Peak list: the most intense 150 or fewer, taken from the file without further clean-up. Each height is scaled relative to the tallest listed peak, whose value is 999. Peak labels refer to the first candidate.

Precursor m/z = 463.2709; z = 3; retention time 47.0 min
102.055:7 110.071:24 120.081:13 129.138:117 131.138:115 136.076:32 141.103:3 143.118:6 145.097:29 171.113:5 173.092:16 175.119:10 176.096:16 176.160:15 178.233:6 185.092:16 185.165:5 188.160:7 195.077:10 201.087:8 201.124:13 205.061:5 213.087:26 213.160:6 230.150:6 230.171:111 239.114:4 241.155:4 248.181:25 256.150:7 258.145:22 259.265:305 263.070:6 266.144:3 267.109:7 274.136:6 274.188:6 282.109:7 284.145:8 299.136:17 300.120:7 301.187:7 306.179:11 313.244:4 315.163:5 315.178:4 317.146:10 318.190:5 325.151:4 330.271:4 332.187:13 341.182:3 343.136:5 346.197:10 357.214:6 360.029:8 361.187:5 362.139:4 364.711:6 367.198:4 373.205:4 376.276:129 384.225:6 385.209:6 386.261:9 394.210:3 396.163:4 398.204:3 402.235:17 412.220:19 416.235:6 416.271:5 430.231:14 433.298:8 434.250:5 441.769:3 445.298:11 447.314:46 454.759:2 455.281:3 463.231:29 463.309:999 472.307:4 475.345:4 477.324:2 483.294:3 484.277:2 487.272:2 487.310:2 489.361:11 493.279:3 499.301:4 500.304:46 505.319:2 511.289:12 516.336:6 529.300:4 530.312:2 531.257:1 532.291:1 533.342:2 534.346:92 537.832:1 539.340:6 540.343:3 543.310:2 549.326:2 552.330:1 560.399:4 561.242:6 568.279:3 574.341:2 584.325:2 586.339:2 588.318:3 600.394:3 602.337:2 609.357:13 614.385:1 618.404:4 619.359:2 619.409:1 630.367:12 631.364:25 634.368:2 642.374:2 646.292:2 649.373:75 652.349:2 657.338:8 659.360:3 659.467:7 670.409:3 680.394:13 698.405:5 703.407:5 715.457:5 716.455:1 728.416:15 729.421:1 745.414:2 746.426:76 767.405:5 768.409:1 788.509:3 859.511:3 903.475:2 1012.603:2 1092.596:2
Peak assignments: y1 376.276, tag reporter 129.138, tag reporter 131.138, intact tag 230.171, y3 534.346, y5 746.426, y4 649.373, y2 447.314, a2 145.097, y4-18 631.364, internal SGI 258.145, b5-18 412.220, a5 402.235, b4-18 299.136, b2 173.092, y5-18 728.416, b5 430.231, b6-18 511.289, b4 317.146, internal PDS-18 282.109, internal PDS 300.120, internal SGIV 357.214, y3-18 516.336, y5-18^2+ 364.711, b6 529.300, y6 859.511, y5-18 isotope 729.421
Call: TASGIVLPDSAK[+229.1629]
Posterior probability: 99%
Elemental formula: C58[13C]4H107N14[15N]O20
Theoretical neutral mass: 1386.7921 Da
Mass error: -0.9 ppm
Share of listed intensity explained: 33%
Source protein: Co-chaperonin GroES (groES, P28599)
Protein positions: 20-31
Protein's organism: Bacillus subtilis
Precursor neutral mass: 1386.791 Da
Stretches of unproven order: T1-A2, S3-G4

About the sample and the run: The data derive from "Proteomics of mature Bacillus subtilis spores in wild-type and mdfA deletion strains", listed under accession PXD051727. The sample analysed here came from Bacillus subtilis PY79. The protease used was trypsin. What were the spectra measured on? Orbitrap Fusion.